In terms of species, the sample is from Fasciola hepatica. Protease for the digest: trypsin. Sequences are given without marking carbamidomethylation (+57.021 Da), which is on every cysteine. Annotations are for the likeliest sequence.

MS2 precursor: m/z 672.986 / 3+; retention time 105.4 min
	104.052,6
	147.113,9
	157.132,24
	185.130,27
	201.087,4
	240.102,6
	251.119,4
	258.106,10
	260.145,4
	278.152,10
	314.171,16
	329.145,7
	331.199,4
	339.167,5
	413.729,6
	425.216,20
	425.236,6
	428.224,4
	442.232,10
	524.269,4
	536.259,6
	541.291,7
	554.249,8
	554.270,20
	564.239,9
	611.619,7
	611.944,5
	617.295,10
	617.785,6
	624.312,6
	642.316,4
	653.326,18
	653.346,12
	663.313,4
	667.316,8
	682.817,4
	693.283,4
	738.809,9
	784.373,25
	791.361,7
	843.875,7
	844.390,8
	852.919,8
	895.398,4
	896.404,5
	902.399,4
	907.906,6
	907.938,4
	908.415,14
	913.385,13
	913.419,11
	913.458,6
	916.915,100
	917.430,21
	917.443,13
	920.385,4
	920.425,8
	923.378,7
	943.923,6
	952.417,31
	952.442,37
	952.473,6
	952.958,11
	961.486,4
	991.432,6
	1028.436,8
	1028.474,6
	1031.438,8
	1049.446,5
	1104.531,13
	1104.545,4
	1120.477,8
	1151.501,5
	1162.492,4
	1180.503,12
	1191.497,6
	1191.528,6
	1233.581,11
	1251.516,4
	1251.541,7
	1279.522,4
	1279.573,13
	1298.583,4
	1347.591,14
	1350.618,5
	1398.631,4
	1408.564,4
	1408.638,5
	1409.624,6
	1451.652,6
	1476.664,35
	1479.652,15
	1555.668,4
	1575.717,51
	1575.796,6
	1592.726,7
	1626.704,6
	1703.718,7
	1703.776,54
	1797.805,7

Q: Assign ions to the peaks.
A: {"147.113": "y1", "278.152": "y2", "425.216": "y3", "554.270": "y4", "653.326": "y5", "784.373": "y6", "913.419": "y7", "1028.436": "y8", "1191.497": "y9", "1347.591": "y10", "1476.664": "y11", "1575.717": "y12", "1703.776": "y13", "916.915": "y14 2+", "952.442": "y15 2+", "185.130": "b2", "314.171": "b3", "442.232": "b4", "541.291": "b5", "413.729": "b7 2+", "1104.531": "b9", "1233.581": "b10", "617.295": "b10 2+", "682.817": "b11 2+", "1592.726": "b13", "260.145": "y2-H2O", "536.259": "y4-H2O", "895.398": "y7-H2O", "896.404": "y7-NH3", "843.875": "y13-NH3 2+", "907.906": "y14-H2O 2+", "908.415": "y14-NH3 2+", "943.923": "y15-NH3 2+", "524.269": "b5-NH3", "157.132": "a2", "667.316": "precursor-NH3 3+", "201.087": "int AE", "258.106": "int EQ", "329.145": "int AEQ", "564.239": "int ERYD", "104.052": "imm M"}

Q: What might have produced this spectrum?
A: LAEQVERYDEMVEFMK
Probability: 99%

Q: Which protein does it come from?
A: DNA damage checkpoint protein rad24 (D915_003354, A0A4E0RGQ0), residues 18 to 33.

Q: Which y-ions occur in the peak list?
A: y1, y2, y3, y4, y5, y6, y7, y8, y9, y10, y11, y12, y13, y14 and y15.

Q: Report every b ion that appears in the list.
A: b2, b3, b4, b5, b7, b9, b10, b11 and b13.